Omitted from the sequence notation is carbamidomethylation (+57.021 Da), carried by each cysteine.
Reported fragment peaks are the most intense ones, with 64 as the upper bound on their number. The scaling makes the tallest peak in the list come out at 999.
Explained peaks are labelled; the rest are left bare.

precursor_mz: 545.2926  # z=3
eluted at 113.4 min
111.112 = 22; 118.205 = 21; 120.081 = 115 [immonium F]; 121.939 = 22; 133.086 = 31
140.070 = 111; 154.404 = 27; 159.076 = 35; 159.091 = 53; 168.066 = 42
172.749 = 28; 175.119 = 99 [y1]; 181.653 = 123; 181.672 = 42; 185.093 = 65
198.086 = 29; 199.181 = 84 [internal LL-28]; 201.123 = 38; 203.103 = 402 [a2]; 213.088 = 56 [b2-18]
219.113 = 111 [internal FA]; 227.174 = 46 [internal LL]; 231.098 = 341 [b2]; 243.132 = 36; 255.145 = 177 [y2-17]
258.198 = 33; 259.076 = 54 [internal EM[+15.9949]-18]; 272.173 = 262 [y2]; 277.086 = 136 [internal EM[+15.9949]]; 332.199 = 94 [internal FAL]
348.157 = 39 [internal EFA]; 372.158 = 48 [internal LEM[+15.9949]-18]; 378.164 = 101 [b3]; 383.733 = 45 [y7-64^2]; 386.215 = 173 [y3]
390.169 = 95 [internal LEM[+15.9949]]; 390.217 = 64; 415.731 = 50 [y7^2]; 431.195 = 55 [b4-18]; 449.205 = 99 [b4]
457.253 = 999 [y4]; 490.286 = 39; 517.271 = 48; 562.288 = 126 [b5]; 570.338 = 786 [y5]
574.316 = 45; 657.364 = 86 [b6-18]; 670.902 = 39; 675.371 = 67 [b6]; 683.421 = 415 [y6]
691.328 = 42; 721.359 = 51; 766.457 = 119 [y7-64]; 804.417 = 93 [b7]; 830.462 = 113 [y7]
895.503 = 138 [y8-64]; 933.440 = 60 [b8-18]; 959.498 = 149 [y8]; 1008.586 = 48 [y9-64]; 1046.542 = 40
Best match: TEFALLEM[+15.9949]LIANPR
Chance of being right: 99%
Monoisotopic mass: 1632.8545 Da
Intensity explained: 84%
Cleavages seen: 12 of 13
Source protein: Response regulator MprA (mprA, P9WGM9)
Protein's organism: Mycobacterium tuberculosis
Measured neutral mass: 1632.856 Da
Stretches of unproven order: T1-E2

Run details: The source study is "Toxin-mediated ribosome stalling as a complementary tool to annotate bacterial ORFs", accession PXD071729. Organism(s): Mycobacterium tuberculosis H37Rv. Cleavage enzyme: trypsin. MS instrument: Orbitrap Eclipse.